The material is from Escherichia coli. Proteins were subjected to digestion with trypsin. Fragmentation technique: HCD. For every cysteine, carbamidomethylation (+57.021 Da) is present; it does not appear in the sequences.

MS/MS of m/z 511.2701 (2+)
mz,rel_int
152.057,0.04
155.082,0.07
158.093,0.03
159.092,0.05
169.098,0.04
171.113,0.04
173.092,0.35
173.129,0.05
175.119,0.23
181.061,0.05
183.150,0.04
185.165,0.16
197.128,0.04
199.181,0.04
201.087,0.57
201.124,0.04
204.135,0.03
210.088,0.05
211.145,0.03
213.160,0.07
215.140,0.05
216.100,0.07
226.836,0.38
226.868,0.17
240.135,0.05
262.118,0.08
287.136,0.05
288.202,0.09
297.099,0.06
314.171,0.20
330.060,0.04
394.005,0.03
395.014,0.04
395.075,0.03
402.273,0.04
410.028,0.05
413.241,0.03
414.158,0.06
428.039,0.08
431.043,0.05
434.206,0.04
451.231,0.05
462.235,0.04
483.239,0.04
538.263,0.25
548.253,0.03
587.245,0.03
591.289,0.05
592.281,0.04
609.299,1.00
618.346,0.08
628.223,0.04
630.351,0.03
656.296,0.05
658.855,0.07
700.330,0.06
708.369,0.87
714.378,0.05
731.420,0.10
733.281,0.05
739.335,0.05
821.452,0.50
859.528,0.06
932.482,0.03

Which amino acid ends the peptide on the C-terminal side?
Arginine, symbol R.

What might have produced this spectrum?
1. AEIVASFER 99%

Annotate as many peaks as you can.
175.119 is y1, 451.231 is y3, 538.263 is y4, 609.299 is y5, 708.369 is y6, 821.452 is y7, 201.087 is b2, 314.171 is b3, 413.241 is b4, 158.093 is y1-NH3, 287.136 is y2-NH3, 434.206 is y3-NH3, 591.289 is y5-H2O, 932.482 is y8-H2O, 173.092 is a2, 171.113 is internal-VA, 185.165 is internal-IV-CO, 213.160 is internal-IV